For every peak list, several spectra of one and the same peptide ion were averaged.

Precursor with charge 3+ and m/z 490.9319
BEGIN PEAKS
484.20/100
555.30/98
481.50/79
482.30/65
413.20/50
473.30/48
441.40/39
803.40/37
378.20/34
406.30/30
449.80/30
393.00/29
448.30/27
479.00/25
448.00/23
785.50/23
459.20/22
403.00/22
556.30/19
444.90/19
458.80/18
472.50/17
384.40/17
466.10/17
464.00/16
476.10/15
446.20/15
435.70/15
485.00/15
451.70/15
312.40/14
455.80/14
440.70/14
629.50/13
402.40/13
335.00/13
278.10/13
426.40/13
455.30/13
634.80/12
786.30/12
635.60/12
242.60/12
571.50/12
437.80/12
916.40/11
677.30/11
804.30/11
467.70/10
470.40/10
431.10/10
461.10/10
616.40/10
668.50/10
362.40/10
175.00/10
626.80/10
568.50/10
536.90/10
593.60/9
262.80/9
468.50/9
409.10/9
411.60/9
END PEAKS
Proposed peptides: {"ERPVFSSLAATHR": "very strong"}
PTMs: none
Calculated mass: 1469.7739 Da
Species: Schizosaccharomyces pombe
Fragment matches:
BEGIN PEAKS
484.20/100 (y4)
555.30/98 (y5)
481.50/79 (none)
482.30/65 (none)
413.20/50 (y3)
473.30/48 (none)
441.40/39 (none)
803.40/37 (b7)
378.20/34 (y7^2+)
406.30/30 (none)
449.80/30 (b8-H2O^2+)
393.00/29 (none)
448.30/27 (none)
479.00/25 (none)
448.00/23 (none)
785.50/23 (none)
459.20/22 (b8^2+)
403.00/22 (none)
556.30/19 (y5 isotope)
444.90/19 (none)
458.80/18 (none)
472.50/17 (none)
384.40/17 (none)
466.10/17 (none)
464.00/16 (none)
476.10/15 (none)
446.20/15 (none)
435.70/15 (none)
485.00/15 (none)
451.70/15 (none)
312.40/14 (none)
455.80/14 (none)
440.70/14 (none)
629.50/13 (none)
402.40/13 (b7^2+)
335.00/13 (none)
278.10/13 (none)
426.40/13 (none)
455.30/13 (none)
634.80/12 (none)
786.30/12 (none)
635.60/12 (none)
242.60/12 (none)
571.50/12 (none)
437.80/12 (none)
916.40/11 (b8)
677.30/11 (none)
804.30/11 (b7 isotope)
467.70/10 (none)
470.40/10 (none)
431.10/10 (none)
461.10/10 (none)
616.40/10 (none)
668.50/10 (none)
362.40/10 (none)
175.00/10 (y1)
626.80/10 (none)
568.50/10 (none)
536.90/10 (none)
593.60/9 (y11^2+)
262.80/9 (none)
468.50/9 (none)
409.10/9 (none)
411.60/9 (none)
END PEAKS

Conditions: Source organism: Schizosaccharomyces pombe. Frag. method: CID. Fragments were measured at unit resolution, so match them within 0.5 m/z.